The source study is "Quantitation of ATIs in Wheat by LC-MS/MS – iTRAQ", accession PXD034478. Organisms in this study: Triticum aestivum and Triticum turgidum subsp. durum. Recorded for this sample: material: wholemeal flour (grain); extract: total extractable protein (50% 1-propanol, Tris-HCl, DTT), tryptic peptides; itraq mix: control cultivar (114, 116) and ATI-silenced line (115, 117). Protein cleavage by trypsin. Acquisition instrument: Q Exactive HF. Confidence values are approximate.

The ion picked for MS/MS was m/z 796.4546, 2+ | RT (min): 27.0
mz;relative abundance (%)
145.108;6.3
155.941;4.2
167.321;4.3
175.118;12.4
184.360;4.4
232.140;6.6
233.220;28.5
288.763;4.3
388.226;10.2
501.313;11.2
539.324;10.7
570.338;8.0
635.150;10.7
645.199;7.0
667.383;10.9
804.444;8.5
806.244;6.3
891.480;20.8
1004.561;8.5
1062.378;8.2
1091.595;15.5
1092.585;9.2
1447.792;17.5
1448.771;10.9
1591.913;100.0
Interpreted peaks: 175.12 (y1 +R); 539.32 (y5); 667.38 (y7 +GA); 804.44 (y8 +H); 891.48 (y9 +S); 1004.56 (y10 +L); 1091.60 (y11 +S); 232.14 (b1 +[+144.1021]-S); 388.23 (b3 +VG); 501.31 (b4 +L); 570.34 (b5-H2O); 145.11 (tag ion)
Potential peptides:
1. [+144.1021]-SVGLSLSHGAPPVAR (prob. 99%)
Modifications: an iTRAQ 4-plex tag on the N-terminus
Calculated monoisotopic mass: 1590.8964 Da
Mass error: -1.1 ppm
Explained intensity: 38%
Bonds covered: 9 of 14
Neutral mass: 1590.895 Da
Cleavage: one end was not made by the enzyme
Order taken from the database: V2-G3, G9-A10, P11-A14